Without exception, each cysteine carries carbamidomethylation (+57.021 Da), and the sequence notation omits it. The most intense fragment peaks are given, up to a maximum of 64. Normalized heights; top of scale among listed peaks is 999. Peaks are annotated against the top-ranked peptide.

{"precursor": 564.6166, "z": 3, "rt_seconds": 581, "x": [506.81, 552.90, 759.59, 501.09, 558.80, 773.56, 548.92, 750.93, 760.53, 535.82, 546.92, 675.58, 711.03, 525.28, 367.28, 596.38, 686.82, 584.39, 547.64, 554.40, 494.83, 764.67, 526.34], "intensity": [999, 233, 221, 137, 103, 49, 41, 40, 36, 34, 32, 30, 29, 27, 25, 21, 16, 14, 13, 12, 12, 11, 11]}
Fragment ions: 506.81 (y14+++); 759.59 (y14++); 558.80 (prec-H2O+++); 773.56 (b15++); 548.92 (b10++); 535.82 (y15+++); 675.58 (y12++); 711.03 (y13++); 525.28 (y5); 367.28 (y7++); 596.38 (y6); 526.34 (y5 M+1)
Candidate sequences: {"SSPANNHNHHAPPAIK": 0.90}
Chemical formula: C72H110N26O22; Error: -0.5 ppm; Matched intensity: 74%; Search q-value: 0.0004; Observed mass: 1690.828 Da

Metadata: Synthetic tryptic peptide pools, 1 h LC gradient, Orbitrap Fusion Lumos, DDA with HCD, ion trap CID, ETD fragmentation methods. Conditions of this sample: run type: standard; material: synthetic tryptic peptide pool. Fragmentation: CID. Fragment m/z values are accurate only to about 0.5. The sample consists of synthetic peptides.